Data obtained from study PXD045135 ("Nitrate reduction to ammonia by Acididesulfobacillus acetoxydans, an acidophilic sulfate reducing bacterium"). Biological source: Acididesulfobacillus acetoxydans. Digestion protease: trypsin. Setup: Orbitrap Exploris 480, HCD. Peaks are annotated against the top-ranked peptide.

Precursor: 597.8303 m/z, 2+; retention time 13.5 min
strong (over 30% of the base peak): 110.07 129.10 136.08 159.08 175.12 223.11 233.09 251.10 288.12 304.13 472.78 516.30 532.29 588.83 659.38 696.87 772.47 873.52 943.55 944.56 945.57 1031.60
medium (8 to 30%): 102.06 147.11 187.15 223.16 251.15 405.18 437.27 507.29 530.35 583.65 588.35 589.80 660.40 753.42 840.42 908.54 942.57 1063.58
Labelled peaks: y1 +R = 175.12, y4 +QVK = 530.35, y5 +E = 659.38, y6 +L = 772.47, y7 +T = 873.52, y7++ = 437.27, y8 +A = 944.56, y8++ = 472.78, y9 +S = 1031.60, y9++ = 516.30, b2 +YS = 251.10, y9-H2O++ = 507.29, b2-H2O = 233.09, b3-H2O = 304.13, b4-H2O = 405.18, a2 = 223.11, precursor-H2O++ = 588.83, int SA = 159.08, imm(E) = 102.06, imm(Y) = 136.08
Putative peptide: YSATLEQVKR
Confidence: very strong
Modified residues: none
Mass error: +4.7 ppm
Backbone bonds with an ion: 7 of 9
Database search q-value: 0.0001
Protein match: Uncharacterized protein (DEACI_0572, A0A8S0VVP9)
Residues: 2-11
Species: Acididesulfobacillus acetoxydans
Stretches of unproven order: Q7-K9